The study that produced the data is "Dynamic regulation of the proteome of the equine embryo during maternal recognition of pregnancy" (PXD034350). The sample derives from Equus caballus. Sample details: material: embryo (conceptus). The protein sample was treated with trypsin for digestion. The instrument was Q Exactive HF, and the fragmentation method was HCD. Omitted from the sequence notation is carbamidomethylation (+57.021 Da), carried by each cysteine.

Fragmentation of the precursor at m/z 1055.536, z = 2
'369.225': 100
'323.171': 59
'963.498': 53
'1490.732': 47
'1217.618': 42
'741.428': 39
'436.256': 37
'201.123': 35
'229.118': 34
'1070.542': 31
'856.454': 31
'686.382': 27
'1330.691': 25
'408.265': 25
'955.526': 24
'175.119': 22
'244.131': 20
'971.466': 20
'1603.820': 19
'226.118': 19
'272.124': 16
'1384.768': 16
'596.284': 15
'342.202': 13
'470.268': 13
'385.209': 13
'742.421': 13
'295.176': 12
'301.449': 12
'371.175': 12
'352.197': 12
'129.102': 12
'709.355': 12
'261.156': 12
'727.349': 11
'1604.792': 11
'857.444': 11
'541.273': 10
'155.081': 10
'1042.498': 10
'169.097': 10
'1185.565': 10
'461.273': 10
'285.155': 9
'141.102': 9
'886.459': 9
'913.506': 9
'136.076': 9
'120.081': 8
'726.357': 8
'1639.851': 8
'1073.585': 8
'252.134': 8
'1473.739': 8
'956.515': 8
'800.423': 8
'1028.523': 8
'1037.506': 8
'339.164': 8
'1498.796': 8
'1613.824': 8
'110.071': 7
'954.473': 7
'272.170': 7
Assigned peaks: F immonium 120.081, int. AP-CO 141.102, int. PG 155.081, int. AP 169.097, y1 175.119, int. APG 226.118, int. PGP 252.134, int. VDG 272.124, y2 272.170, int. APGP 323.171, b4 339.164, y3-NH3 352.197, y3 369.225, int. PGPAL 436.256, y4 470.268, int. PGPALC 596.284, y7 741.428, y8 856.454, y16²⁺ 886.459, y9 955.526, y18²⁺ 963.498, y10 1070.542, y11 1217.618, y12 1330.691, y13 1490.732, y14 1603.820
Best hit: (+42.01)-AAPGPALCLFDVDGTLTPPR
Certainty: 99%
Runners-up: none
Modified residues: acetylation on the N-terminus
Calculated mass: 2109.0565 Da
Cleavages seen: 14 of 19
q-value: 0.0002
From protein: Phosphomannomutase (PMM2, A0A9L0S2J6)
Residues whose order the peaks leave open: A1-A2, P3-G4, P5-A6, G14-L16